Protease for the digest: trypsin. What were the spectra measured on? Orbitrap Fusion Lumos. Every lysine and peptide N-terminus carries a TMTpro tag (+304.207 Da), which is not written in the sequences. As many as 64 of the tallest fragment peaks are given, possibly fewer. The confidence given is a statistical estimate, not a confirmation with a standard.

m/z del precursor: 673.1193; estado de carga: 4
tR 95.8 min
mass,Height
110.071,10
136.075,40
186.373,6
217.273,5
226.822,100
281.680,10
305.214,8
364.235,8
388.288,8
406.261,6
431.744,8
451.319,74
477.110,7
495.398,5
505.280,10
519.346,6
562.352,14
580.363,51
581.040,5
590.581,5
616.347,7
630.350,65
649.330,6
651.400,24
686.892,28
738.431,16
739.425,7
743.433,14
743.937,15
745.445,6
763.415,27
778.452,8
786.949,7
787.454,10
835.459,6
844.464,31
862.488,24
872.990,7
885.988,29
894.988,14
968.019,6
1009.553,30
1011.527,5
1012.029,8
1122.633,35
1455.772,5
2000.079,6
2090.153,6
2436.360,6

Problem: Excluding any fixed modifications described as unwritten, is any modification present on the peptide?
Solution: No, nothing to report.

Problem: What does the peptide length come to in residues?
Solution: Residue count: 18.

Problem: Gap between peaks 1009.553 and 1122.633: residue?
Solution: For a gap of 113.080, the match is leucine or isoleucine (L/I), with residue mass 113.084.

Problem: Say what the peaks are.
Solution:
y1+ 451.319
y2+ 580.363
y3+ 651.400
y4+ 738.431
b1+ 406.261
b2+ 519.346
b4+ 763.415
b5+ 862.488
b6+ 1009.553
b7+ 1122.633
b8++ 630.350
b9++ 686.892
b10++ 743.433
b11++ 786.949
b12++ 844.464
b13++ 894.988
y2-H2O+ 562.352
y2-H2O++ 281.680
b12-H2O++ 835.459
b13-H2O++ 885.988
int(IHL) 364.235
imm H 110.071
imm Y 136.075
intact tag 305.214
b10++ isotope 743.937
b11++ isotope 787.454

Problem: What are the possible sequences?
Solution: TIEDVFIHLLSDTYSAEK
Confidence in the match: confident

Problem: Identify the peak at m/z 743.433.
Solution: What appears at m/z 743.433 is b10++, namely the first 10 residues (TIEDVFIHLL), charge 2+.

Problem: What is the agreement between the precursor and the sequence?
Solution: Calculated m/z: 673.1200; error: -1.0 ppm.

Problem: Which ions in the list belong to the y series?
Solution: y1, y2, y3 and y4.